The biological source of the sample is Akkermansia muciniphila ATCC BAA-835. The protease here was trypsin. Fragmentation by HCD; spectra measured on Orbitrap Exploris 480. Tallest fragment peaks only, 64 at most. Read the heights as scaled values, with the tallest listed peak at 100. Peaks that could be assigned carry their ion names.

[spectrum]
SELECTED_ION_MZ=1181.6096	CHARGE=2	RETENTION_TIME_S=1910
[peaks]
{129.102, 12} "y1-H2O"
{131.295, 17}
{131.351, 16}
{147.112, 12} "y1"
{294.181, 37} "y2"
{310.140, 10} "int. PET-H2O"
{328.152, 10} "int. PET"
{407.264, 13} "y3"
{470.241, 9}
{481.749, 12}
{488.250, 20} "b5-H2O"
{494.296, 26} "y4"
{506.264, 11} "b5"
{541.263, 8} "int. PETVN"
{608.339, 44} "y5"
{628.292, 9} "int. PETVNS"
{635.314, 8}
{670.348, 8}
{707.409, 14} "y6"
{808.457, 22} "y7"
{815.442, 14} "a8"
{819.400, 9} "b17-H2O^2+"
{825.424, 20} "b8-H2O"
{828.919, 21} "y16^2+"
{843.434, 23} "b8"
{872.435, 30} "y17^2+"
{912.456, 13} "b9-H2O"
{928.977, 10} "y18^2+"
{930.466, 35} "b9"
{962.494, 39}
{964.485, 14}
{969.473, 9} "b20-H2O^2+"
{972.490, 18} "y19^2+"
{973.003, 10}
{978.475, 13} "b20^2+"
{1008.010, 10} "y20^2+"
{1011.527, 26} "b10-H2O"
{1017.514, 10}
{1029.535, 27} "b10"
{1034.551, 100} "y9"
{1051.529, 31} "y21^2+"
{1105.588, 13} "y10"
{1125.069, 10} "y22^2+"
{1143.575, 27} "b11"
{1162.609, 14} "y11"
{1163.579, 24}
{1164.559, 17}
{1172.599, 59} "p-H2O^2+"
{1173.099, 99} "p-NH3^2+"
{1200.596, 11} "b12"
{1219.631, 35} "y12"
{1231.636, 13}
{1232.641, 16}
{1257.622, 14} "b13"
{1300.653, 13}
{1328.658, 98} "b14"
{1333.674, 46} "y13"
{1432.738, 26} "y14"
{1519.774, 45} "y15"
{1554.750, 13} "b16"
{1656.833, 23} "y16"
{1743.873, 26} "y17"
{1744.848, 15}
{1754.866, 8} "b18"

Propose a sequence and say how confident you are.
IFSASISHSVNGGAPETVNSLFK [very high]

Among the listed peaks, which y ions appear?
y1, y2, y3, y4, y5, y6, y7, y9, y10, y11, y12, y13, y14, y15, y16, y17, y18, y19, y20, y21 and y22.

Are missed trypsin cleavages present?
None present.

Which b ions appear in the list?
b5, b8, b9, b10, b11, b12, b13, b14, b16, b18 and b20.